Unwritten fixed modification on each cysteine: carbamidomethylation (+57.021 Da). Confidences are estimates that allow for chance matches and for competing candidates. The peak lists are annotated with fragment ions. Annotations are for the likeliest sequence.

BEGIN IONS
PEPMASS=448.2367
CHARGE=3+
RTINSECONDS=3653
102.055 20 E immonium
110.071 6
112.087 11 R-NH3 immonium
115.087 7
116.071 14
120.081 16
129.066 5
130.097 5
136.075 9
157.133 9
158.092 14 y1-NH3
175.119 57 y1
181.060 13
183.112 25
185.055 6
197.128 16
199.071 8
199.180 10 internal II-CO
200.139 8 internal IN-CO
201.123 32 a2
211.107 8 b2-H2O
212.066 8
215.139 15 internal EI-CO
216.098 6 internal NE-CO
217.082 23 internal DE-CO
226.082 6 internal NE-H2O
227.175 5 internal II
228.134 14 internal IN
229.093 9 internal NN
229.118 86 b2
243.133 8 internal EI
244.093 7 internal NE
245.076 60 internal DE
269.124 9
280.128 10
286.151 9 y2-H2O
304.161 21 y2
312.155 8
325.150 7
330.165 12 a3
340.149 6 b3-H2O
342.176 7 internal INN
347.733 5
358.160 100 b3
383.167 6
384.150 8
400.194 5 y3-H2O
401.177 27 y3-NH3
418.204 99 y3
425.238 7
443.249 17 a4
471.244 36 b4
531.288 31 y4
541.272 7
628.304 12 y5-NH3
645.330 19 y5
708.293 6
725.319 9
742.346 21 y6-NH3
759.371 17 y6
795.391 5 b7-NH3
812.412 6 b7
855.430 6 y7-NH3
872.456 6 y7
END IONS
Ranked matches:
* IDEIINNLNER (prob. 99%)
Formula: C56H95N17O21; Error: -0.4 ppm; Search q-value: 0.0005; From protein: Bm10631 (17DIII, Q71TT6); Taxon: Brugia malayi; Measured neutral mass: 1341.688 Da

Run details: The sample comes from Brugia malayi. Recorded for this sample: material: microfilariae; time: microfilariae; treatment: PNGase F deglycosylation in 18O water; extract: total tryptic peptides (no enrichment). Digestion enzyme: trypsin. MS2 spectra: HCD, acquired on Q Exactive.